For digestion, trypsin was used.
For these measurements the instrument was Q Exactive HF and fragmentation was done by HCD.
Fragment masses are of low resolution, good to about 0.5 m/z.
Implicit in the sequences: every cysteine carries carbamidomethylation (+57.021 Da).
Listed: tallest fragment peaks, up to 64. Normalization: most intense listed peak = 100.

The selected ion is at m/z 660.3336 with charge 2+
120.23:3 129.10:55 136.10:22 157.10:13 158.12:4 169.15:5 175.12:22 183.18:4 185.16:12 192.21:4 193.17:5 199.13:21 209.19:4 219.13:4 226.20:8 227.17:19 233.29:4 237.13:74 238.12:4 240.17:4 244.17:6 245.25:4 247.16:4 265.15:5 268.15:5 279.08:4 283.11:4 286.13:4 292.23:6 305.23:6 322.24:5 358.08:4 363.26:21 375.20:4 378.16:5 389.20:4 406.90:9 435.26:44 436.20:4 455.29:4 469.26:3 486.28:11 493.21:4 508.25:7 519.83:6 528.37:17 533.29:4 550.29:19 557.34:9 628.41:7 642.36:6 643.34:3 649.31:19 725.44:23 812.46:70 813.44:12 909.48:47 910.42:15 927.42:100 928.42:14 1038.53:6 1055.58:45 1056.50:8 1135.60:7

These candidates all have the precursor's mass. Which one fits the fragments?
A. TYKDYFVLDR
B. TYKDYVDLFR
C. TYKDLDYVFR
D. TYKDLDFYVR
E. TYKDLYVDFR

TYKDYVDLFR, choice B. Match counts for b and y ions: 9 for A, 12 for B, 9 for C, 8 for D and 9 for E.

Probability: 0.99
Assigned peaks:
| m/z | ion |
|---|---|
| 136.10 | immonium Y |
| 157.10 | y(1)-H2O |
| 175.12 | y(1) |
| 237.13 | a(2) |
| 247.16 | b(2)-H2O |
| 265.15 | b(2) |
| 305.23 | y(2)-NH3 |
| 322.24 | y(2) |
| 375.20 | b(3)-H2O |
| 406.90 | y(6)^2+ |
| 435.26 | y(3) |
| 436.20 | y(3) isotope |
| 508.25 | b(4) |
| 528.37 | y(8)^2+ |
| 533.29 | y(4)-NH3 |
| 550.29 | y(4) |
| 649.31 | y(5) |
| 812.46 | y(6) |
| 813.44 | y(6) isotope |
| 909.48 | y(7)-H2O |
| 927.42 | y(7) |
| 928.42 | y(7) isotope |
| 1038.53 | y(8)-NH3 |
| 1055.58 | y(8) |
| 1056.50 | y(8) isotope |